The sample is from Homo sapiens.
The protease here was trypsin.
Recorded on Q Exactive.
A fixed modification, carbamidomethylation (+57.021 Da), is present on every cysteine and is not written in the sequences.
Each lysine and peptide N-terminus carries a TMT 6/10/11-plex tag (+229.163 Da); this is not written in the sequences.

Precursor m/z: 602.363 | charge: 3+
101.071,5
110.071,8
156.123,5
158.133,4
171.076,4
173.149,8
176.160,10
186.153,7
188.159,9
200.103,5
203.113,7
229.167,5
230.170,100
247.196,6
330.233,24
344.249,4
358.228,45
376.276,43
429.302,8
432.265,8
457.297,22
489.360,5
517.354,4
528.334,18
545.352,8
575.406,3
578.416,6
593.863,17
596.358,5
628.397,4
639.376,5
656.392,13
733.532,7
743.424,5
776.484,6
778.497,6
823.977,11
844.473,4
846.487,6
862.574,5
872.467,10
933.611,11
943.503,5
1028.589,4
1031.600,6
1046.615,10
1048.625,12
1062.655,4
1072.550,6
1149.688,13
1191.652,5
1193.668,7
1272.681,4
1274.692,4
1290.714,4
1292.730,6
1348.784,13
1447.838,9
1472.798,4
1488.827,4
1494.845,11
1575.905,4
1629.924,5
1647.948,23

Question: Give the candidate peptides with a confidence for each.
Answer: {"QVAQSEAEKK": "99%"}

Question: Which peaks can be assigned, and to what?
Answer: 376.276 is y1, 733.532 is y2, 862.574 is y3, 933.611 is y4, 1062.655 is y5, 1149.688 is y6, 639.376 is y7(2+), 1348.784 is y8, 1447.838 is y9, 358.228 is b1, 457.297 is b2, 528.334 is b3, 656.392 is b4, 743.424 is b5, 872.467 is b6, 943.503 is b7, 1072.550 is b8, 330.233 is a1, 429.302 is a2, 628.397 is a4, 844.473 is a6, 596.358 is prec-H2O(3+), 200.103 is AQ internal, 101.071 is immonium Q, 230.170 is intact tag

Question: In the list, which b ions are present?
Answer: b1, b2, b3, b4, b5, b6, b7 and b8.

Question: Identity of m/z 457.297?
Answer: You are looking at b2 at m/z 457.297, which corresponds to the first 2 residues (QV), charge 1+.